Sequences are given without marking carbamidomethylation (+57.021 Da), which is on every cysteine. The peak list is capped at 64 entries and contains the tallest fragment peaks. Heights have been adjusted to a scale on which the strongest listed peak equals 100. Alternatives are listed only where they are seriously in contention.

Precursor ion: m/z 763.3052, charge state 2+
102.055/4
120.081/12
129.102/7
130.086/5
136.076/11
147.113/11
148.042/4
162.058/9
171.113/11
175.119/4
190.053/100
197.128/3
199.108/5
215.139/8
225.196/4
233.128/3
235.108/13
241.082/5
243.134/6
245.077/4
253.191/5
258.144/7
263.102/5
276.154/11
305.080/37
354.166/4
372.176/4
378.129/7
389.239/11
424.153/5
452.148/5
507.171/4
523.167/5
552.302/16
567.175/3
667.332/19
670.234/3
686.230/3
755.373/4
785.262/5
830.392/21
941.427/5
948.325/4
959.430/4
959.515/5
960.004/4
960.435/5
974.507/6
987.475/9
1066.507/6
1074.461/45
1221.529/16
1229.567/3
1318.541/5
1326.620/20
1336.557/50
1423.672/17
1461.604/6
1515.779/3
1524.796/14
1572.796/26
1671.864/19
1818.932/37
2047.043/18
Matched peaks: 147.113: y1, 276.154: y2, 389.239: y3, 552.302: y4, 667.332: y5, 830.392: y6, 959.430: y7, 1074.461: y8, 1221.529: y9, 1336.557: y10, 190.053: b1, 305.080: b2, 452.148: b3, 567.175: b4, 129.102: y1-H2O, 130.086: y1-NH3, 258.144: y2-H2O, 941.427: y7-H2O, 1318.541: y10-H2O, 241.082: b2-CH4SO, 162.058: a1, 424.153: a3, 215.139: LE-CO internal, 235.108: DF-CO internal, 243.134: LE internal, 245.077: DE internal, 263.102: DF internal, 378.129: DFD internal, 507.171: DFDE internal, 523.167: DEYD internal, 102.055: E immonium, 120.081: F immonium, 136.076: Y immonium, 960.435: y7 M+1
Candidate: [+42.0106]-M[+15.9949]DFDEYDYLEK
Probability: 0.99
Modified residues: acetylation on the N-terminus and oxidation on M1 | Chemical formula: C68H92N12O26S | Monoisotopic mass: 1524.5966 Da | Error: -0.5 ppm | Share of listed intensity explained: 65% | Backbone bonds with an ion: 10 of 10 | Precursor neutral mass: 1524.596 Da

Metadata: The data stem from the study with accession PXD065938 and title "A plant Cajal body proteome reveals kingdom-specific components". Organism: Nicotiana benthamiana. Cleaved with trypsin. Charge deconvolution was applied to those fragments whose charge was readable.